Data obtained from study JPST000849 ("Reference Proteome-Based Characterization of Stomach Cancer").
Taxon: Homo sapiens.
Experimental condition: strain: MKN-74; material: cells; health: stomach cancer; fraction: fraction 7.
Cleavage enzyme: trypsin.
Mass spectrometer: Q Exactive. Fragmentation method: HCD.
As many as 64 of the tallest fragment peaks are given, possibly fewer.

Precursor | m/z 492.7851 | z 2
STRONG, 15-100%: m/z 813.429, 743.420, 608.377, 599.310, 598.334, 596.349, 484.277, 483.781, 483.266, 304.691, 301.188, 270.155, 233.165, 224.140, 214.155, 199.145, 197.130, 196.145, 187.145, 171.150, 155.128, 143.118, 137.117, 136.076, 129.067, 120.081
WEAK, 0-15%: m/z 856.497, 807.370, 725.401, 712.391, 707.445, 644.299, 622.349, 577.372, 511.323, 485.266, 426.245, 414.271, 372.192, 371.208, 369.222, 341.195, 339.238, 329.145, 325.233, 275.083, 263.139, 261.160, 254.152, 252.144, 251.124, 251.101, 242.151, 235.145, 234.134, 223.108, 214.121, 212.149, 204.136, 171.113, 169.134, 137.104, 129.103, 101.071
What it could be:
  QIFLGGVDK(+8.01) | 99%
Modifications: a heavy SILAC label on K9
Calculated monoisotopic mass: 983.5531 Da
Precursor mass error: +2.6 ppm
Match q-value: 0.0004
Observed mass: 983.556 Da
Residues whose order the peaks leave open: none
Marked peaks:
- a1, 101.07
- imm. F, 120.08
- y1-18, 137.12
- internal LG-28, 143.12
- y1, 155.13
- internal LG, 171.11
- internal GGV, 214.12
- a2, 214.16
- b2-18, 224.14
- internal IF-28, 233.17
- b2, 242.15
- y2-18, 252.14
- internal IF, 261.16
- y2, 270.16
- internal GGVD, 329.15
- y3, 369.22
- b3-18, 371.21
- b3-17, 372.19
- y4, 426.25
- y5, 483.27
- prec-18(2+), 483.78
- prec-17(2+), 484.28
- y6, 596.35
- b6-18, 598.33
- y7, 743.42
- y8, 856.50